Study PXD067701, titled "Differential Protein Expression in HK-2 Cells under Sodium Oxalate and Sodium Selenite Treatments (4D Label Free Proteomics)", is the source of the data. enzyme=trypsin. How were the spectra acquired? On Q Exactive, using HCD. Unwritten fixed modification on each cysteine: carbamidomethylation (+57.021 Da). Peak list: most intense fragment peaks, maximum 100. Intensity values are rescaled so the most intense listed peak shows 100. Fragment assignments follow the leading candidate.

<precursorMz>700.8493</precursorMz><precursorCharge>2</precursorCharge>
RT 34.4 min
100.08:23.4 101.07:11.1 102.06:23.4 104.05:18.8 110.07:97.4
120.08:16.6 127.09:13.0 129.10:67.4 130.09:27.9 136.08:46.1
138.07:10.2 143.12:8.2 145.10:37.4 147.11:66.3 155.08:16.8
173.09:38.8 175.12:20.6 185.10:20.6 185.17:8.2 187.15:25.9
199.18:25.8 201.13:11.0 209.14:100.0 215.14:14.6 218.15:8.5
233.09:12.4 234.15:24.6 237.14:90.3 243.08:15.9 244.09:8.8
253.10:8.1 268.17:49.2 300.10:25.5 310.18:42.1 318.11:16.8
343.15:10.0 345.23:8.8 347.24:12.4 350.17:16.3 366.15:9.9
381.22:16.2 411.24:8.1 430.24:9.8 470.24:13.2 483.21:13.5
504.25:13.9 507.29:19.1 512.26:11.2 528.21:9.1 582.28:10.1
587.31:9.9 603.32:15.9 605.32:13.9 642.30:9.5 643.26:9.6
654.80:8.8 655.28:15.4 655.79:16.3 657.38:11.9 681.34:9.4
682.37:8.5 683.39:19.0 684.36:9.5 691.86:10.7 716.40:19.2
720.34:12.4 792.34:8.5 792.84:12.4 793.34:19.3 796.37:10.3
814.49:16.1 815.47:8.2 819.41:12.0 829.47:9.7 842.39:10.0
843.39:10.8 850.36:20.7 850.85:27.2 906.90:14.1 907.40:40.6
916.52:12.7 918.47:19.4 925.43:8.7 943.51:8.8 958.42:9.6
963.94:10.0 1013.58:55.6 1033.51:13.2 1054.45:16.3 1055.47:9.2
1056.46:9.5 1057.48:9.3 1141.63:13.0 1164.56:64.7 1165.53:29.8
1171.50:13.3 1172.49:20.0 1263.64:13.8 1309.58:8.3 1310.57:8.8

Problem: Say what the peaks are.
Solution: y1 (147.11) | y2 (234.15) | y3 (347.24) | y5 (605.32) | y6 (720.34) | y7 (819.41) | y8 (918.47) | y9 (1033.51) | y10 (1164.56) | y11 (1263.64) | b2 (237.14) | b4 (483.21) | b5 (582.28) | b6 (681.34) | b7 (796.37) | b8 (925.43) | b9 (1054.45) | y1-H2O (129.10) | y1-NH3 (130.09) | y5-H2O (587.31) | b3-H2O (350.17) | b8-H2O (907.40) | a2 (209.14) | imm(E) (102.06) | imm(M) (104.05) | imm(H) (110.07)

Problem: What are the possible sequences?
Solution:
  HVMDVVDEELSK, 99%

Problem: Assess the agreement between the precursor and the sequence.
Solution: Calculation gives m/z 700.8399, hence an error of +13.4 ppm.

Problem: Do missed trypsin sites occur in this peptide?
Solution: None present.

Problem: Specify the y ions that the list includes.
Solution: y1, y2, y3, y5, y6, y7, y8, y9, y10 and y11.